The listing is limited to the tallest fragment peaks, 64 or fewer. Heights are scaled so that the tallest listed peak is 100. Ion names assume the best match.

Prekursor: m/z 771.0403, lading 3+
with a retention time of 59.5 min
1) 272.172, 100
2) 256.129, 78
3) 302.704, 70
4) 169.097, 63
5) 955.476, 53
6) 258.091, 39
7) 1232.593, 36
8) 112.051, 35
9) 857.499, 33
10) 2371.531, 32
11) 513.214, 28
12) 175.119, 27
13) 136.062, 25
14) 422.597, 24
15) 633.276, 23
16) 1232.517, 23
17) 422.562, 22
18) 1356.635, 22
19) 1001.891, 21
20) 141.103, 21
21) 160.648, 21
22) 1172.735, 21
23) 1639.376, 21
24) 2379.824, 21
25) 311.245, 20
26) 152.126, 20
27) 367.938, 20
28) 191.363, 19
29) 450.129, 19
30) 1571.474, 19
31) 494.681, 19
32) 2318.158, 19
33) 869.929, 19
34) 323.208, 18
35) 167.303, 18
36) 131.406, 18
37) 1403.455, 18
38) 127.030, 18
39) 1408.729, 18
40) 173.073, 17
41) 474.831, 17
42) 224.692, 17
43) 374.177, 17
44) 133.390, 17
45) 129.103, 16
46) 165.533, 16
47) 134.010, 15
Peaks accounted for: 175.119: y1, 272.172: y2, 633.276: y5, 955.476: y8, 169.097: b2, 256.129: b3, 513.214: b5, 1356.635: b14, 857.499: y8-H3PO4, 141.103: a2, 323.208: internal-PPK
Best hit: PASPC(+57.02)PSPGPGHTLPPKPPS(+79.97)PR, fairly high, 90%
Elemental formula: C99H156N29O31PS | Error: +0.4 ppm | Matched intensity: 37% | Bond coverage: 7 of 21 | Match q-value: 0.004 | From protein: MAP7 domain-containing protein 1 (MAP7D1, Q3KQU3)

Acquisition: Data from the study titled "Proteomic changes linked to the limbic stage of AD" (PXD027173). Sample: Homo sapiens. The sample: material: brain tissue, CA1 field of hippocampus; clinical group: Alzheimer's disease (Braak stage III-IV); extract: Fe(III)-IMAC phosphopeptide enrichment. Protein cleavage by trypsin. MS instrument: Q Exactive HF | fragmentation: HCD.